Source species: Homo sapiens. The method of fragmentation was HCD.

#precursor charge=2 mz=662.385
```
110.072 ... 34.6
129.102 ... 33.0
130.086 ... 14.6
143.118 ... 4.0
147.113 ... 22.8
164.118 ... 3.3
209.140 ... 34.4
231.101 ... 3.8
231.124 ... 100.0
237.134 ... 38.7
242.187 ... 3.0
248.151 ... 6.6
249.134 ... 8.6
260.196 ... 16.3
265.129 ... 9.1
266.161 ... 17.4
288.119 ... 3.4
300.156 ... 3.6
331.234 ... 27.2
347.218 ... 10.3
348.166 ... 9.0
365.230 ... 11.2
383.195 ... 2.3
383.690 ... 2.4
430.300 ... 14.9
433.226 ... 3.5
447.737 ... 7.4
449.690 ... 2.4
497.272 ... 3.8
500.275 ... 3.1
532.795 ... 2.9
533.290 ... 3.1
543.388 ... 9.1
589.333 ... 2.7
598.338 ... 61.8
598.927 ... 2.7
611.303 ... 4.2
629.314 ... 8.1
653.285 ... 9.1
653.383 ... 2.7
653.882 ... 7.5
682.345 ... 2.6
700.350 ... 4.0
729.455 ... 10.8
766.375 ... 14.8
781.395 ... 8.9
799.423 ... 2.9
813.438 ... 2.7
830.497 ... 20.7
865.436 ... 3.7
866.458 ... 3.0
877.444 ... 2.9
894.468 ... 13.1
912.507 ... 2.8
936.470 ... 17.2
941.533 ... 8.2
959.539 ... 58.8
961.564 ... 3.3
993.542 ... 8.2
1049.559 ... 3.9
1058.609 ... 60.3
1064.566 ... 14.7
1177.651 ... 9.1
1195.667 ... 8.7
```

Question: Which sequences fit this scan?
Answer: KHVETGEIVALK, 0.99

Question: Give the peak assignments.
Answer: y1 147.11, y2 260.20, y3 331.23, y4 430.30, y5 543.39, y7 729.46, y8 830.50, y9 959.54, y10 1058.61, y11 1195.67, y11^2 598.34, b2 266.16, b3 365.23, b8 894.47, b8^2 447.74, b9 993.54, b9^2 497.27, b10 1064.57, b10^2 532.80, b11 1177.65, b11^2 589.33, y1-H2O 129.10, y1-NH3 130.09, y2-H2O 242.19, y9-H2O 941.53, b2-H2O 248.15, b2-NH3 249.13, b3-H2O 347.22, b8-NH3 877.44, precursor-H2O^2 653.38, int(HV-CO) 209.14, int(HV) 237.13, int(ETG) 288.12, int(GEI) 300.16, H immonium 110.07

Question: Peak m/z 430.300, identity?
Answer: The peak at m/z 430.300 is assigned to y4, which represents the last 4 residues (VALK), charge 1+.